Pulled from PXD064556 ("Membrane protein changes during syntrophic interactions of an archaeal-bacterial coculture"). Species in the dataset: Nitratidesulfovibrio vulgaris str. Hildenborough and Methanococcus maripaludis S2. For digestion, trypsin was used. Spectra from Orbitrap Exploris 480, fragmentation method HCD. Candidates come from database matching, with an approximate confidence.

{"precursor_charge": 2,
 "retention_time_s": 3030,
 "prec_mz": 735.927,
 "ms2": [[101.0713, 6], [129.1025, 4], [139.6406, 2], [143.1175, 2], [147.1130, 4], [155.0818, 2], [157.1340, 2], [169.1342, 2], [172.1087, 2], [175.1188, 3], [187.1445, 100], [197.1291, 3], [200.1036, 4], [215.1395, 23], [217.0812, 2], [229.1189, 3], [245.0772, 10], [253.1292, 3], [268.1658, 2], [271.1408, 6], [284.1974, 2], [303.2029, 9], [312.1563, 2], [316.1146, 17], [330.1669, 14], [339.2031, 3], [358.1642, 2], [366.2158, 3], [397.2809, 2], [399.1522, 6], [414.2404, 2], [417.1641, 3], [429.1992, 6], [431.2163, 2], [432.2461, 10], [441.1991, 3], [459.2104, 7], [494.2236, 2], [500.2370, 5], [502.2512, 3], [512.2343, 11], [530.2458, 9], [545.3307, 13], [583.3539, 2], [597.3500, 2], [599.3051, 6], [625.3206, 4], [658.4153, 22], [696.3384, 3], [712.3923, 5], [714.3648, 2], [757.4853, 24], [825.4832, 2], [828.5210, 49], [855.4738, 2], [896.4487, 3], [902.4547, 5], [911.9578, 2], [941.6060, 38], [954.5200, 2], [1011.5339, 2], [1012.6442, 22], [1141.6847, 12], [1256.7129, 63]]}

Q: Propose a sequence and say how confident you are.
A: TIDEALAVLLEGVK (99%)

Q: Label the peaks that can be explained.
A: 129.1025 is y1-H2O; 147.1130 is y1; 187.1445 is a2; 197.1291 is b2-H2O; 215.1395 is b2; 217.0812 is internal DE-CO; 229.1189 is internal ID; 245.0772 is internal DE; 284.1974 is internal LAV; 303.2029 is y3; 312.1563 is b3-H2O; 316.1146 is internal DEA; 330.1669 is b3; 358.1642 is internal IDE; 397.2809 is internal LAVL; 414.2404 is y4-H2O; 429.1992 is internal IDEA; 431.2163 is a4; 432.2461 is y4; 441.1991 is b4-H2O; 459.2104 is b4; 502.2512 is a5; 512.2343 is b5-H2O; 530.2458 is b5; 545.3307 is y5; 625.3206 is b6-H2O; 658.4153 is y6; 714.3648 is b7; 757.4853 is y7; 828.5210 is y8; 941.6060 is y9; 1012.6442 is y10; 1141.6847 is y11; 1256.7129 is y12

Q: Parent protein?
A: Enolase (eno, Q6M075, Methanococcus maripaludis), residues 218 to 231.

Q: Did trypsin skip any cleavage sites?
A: No site was missed.

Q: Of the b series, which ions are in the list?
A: b2, b3, b4, b5 and b7.